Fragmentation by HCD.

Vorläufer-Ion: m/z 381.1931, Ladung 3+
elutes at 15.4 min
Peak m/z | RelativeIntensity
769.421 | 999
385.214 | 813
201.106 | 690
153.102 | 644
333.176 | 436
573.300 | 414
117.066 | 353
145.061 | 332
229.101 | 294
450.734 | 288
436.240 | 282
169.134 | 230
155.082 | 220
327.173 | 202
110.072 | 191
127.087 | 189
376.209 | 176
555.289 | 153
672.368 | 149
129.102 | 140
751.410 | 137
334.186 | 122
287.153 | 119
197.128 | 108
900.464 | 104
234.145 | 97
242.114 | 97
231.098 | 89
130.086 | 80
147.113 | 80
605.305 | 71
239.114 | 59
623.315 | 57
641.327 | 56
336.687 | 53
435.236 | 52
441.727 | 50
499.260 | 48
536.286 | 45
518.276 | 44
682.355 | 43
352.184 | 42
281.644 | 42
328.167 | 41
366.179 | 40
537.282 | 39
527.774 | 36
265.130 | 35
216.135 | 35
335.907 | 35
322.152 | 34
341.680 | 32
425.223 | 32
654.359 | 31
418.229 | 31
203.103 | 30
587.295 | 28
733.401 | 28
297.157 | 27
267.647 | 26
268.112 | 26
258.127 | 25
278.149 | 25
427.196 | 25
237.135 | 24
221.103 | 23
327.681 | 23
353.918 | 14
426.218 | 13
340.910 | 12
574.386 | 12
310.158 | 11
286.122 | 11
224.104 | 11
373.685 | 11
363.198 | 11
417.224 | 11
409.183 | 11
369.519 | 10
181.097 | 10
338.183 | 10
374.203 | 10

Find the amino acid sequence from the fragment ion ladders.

Taking the precursor at m/z 381.1931 with its charge of 3+, we get a neutral mass of 1140.557 Da.

The y ions, taken from the C-terminus, build up from water plus a proton (19.018):
y1 147.113: +128.095 = K
y2 234.145: +87.032 = S
y4 436.240: +202.095 = possibly A + M, or T + T
y5 573.300: +137.060 = H
y6 672.368: +99.068 = V
y7 769.421: +97.053 = P
y8 900.464: +131.043 = M
From the end of the y ladder to the whole peptide (MH+): 241.10 = an unresolved gap

b series, read from the N-terminus, beginning at a proton (1.007):
b2 145.061: +144.054 = possibly G + S
b3 242.114: +97.053 = P

So far the sequence reads {144.054}PMPVH{202.095}SK, with masses in place of the unread parts.

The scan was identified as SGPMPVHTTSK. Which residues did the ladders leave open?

SG weighs 144.053, for the gap of 144.054.
TT weighs 202.095, for the gap of 202.095.
Its calculated mass is 1140.560 Da, and the precursor gives 1140.557.

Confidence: secure, 99%
Marked peaks:
147.11,y1
234.15,y2
436.24,y4
573.30,y5
287.15,y5++
672.37,y6
336.69,y6++
769.42,y7
385.21,y7++
900.46,y8
450.73,y8++
499.26,y9++
333.18,y9+++
527.77,y10++
352.18,y10+++
145.06,b2
242.11,b3
129.10,y1-H2O
130.09,y1-NH3
216.14,y2-H2O
418.23,y4-H2O
555.29,y5-H2O
278.15,y5-H2O++
654.36,y6-H2O
327.68,y6-H2O++
751.41,y7-H2O
376.21,y7-H2O++
441.73,y8-H2O++
224.10,b3-H2O
117.07,a2
127.09,int. GP-CO
155.08,int. GP
169.13,int. PV-CO
197.13,int. PV
201.11,int. PM-CO
203.10,int. TT
221.10,int. HT-H2O
229.10,int. PM
237.14,int. VH
239.11,int. HT
286.12,int. GPM
328.17,int. MPV
334.19,int. PVH
338.18,int. VHT
425.22,int. PMPV
427.20,int. HTTS
435.24,int. PVHT
536.29,int. PVHTT
623.32,int. PVHTTS
110.07,immonium H